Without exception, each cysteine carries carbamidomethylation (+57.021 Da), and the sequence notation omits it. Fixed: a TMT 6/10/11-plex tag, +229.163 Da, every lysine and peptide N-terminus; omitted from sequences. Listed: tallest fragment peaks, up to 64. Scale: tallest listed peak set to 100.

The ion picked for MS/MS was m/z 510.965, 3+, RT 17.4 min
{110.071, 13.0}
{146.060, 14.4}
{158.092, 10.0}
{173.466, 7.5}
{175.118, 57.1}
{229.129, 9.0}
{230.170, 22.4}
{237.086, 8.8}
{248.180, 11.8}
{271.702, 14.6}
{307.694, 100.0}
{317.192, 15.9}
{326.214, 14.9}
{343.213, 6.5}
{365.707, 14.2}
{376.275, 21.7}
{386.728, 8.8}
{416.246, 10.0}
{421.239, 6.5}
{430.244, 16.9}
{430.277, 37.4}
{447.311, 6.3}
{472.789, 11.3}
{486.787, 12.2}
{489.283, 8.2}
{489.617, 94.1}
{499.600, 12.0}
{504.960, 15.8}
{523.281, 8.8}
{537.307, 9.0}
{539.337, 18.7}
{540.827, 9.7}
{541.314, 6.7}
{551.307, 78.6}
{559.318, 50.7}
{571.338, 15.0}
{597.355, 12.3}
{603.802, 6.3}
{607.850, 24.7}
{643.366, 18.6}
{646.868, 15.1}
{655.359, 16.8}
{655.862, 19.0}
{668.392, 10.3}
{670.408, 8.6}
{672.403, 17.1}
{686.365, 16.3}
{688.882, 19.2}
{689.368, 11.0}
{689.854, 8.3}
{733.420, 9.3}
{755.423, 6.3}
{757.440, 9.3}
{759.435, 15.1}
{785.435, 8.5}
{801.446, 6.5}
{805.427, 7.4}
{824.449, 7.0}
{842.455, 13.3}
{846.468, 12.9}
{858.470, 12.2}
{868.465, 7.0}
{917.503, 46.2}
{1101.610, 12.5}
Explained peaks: 175.118: y1 +R | 317.192: y3 +AA | 430.277: y4 +I | 559.318: y5 +E | 672.403: y6 +I | 759.435: y7 +S | 846.468: y8 +S | 917.503: y9 +A | 307.694: b3²⁺ +RID | 343.213: b4²⁺ +A | 386.728: b5²⁺ +S | 430.244: b6²⁺ +S | 486.787: b7²⁺ +I | 1101.610: b8 +E | 551.307: b8²⁺ | 607.850: b9²⁺ +I | 643.366: b10²⁺ +A | 158.092: y1-NH3 | 229.129: y2-NH3 | 541.314: y5-H2O | 597.355: b3-NH3 | 668.392: b4-NH3 | 755.423: b5-NH3 | 842.455: b6-NH3 | 421.239: b6-H2O²⁺ | 504.960: precursor-H2O³⁺ | 230.170: whole tag
Rank 1: RIDASSIEIAAR
Confidence: 0.99
Modifications: only the fixed ones | Matched intensity: 56% | Cleavages seen: 9 of 11 | From protein: Trehalase (CTHT_0062430, G0SE50) | Protein's organism: Chaetomium thermophilum | Neutral mass: 1529.873 Da | Order not fixed by the main ion series: R1-D3

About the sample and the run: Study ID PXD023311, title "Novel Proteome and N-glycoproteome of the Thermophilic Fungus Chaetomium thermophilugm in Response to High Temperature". The sample material stems from Thermochaetoides thermophila. Proteins were subjected to digestion with trypsin. Recorded with HCD fragmentation (instrument: Q Exactive Plus).